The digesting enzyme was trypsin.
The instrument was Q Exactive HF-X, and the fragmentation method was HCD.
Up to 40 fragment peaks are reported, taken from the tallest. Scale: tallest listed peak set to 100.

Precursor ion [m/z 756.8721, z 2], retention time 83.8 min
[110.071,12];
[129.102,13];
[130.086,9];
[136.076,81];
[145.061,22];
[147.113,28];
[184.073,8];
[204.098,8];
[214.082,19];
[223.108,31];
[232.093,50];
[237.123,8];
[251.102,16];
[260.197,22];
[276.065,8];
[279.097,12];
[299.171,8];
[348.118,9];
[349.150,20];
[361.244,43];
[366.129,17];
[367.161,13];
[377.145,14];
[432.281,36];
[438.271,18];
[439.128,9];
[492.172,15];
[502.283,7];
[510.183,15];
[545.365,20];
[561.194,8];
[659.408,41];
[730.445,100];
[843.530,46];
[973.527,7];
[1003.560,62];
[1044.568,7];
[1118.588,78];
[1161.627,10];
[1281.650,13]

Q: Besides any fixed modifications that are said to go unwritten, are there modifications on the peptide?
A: The answer is yes: carbamidomethylation on C6.

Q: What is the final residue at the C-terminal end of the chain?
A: Lysine, symbol K.

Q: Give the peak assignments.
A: 147.113 is y1 | 260.197 is y2 | 361.244 is y3 | 432.281 is y4 | 545.365 is y5 | 659.408 is y6 | 730.445 is y7 | 843.530 is y8 | 1003.560 is y9 | 502.283 is y9^2+ | 1118.588 is y10 | 1281.650 is y11 | 145.061 is b2 | 232.093 is b3 | 510.183 is b5 | 129.102 is y1-H2O | 130.086 is y1-NH3 | 214.082 is b3-H2O | 377.145 is b4-H2O | 492.172 is b5-H2O | 204.098 is a3 | 223.108 is SY-CO internal | 251.102 is SY internal | 276.065 is DC[Carbamidomethyl] internal | 279.097 is YD internal | 299.171 is LAN internal | 348.118 is SYD-H2O internal | 366.129 is SYD internal | 439.128 is YDC[Carbamidomethyl] internal | 136.076 is immonium Y

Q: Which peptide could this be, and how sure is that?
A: SGSYDC[Carbamidomethyl]LANLATLK - 99%